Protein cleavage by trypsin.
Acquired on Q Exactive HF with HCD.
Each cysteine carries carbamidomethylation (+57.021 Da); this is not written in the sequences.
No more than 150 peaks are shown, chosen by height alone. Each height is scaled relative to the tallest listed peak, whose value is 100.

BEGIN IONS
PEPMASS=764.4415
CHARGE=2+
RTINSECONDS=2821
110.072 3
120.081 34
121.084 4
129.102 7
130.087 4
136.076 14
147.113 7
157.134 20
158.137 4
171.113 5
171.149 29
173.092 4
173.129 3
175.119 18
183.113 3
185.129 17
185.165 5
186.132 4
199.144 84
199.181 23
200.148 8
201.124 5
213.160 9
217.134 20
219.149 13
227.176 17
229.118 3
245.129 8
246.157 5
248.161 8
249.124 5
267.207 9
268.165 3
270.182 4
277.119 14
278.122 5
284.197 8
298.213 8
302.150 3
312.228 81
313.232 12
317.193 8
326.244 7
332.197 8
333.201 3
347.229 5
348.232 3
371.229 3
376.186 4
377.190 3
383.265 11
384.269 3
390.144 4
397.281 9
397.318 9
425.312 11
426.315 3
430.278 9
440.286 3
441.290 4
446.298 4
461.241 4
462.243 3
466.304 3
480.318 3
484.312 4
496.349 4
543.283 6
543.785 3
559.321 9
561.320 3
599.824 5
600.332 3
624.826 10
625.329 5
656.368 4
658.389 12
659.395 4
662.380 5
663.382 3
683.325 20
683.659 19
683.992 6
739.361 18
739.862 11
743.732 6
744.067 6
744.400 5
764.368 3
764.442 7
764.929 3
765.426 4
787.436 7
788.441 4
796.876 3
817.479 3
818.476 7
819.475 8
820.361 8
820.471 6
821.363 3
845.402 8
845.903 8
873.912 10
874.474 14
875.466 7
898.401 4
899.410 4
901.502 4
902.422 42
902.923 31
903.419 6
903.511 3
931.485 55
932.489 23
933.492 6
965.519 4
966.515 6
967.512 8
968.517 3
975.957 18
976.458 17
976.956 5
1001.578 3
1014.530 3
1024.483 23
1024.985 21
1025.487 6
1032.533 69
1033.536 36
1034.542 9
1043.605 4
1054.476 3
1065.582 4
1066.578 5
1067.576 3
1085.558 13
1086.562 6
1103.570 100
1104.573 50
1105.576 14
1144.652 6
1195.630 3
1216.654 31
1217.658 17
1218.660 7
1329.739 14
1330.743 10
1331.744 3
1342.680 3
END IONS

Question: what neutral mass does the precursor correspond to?
Mass (neutral) 1526.868 Da, computed as (m/z − 1.00728) × 2.

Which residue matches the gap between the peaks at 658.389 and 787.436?
Observed 129.047, residue mass 129.043, matched to glutamate (E).

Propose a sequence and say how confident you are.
{"VVLIATGSEVEIAAR": "secure"}

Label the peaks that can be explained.
175.12	y1
246.16	y2
317.19	y3
430.28	y4
559.32	y5
658.39	y6
787.44	y7
931.49	y9
1032.53	y10
1103.57	y11
1216.65	y12
1329.74	y13
199.14	b2
312.23	b3
425.31	b4
496.35	b5
1014.53	y10-H2O
1085.56	y11-H2O
543.28	y11-H2O++
599.82	y12-H2O++
656.37	y13-H2O++
171.15	a2
397.32	a4
764.44	precursor++
157.13	int(IA-CO)
173.09	int(AT)
185.13	int(IA)
185.17	int(VL-CO)
199.18	int(LI-CO)
201.12	int(EV-CO)
213.16	int(VL)
227.18	int(LI)
229.12	int(EV)
298.21	int(LIA)
326.24	int(VLI)
397.28	int(VLIA)
158.14	int(IA-CO) isotope
186.13	int(IA) isotope
200.15	b2 isotope
313.23	b3 isotope
426.32	b4 isotope
543.79	y11-H2O++ isotope
659.40	y6 isotope
788.44	y7 isotope
932.49	y9 isotope
933.49	y9 2nd isotope
1033.54	y10 isotope
1034.54	y10 2nd isotope
1086.56	y11-H2O isotope
1104.57	y11 isotope
1105.58	y11 2nd isotope
1217.66	y12 isotope
1218.66	y12 2nd isotope
1330.74	y13 isotope
1331.74	y13 2nd isotope

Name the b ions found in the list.
b2, b3, b4 and b5.

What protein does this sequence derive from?
Transketolase, plasmid (cbbTP, P21726), residues 557 to 571.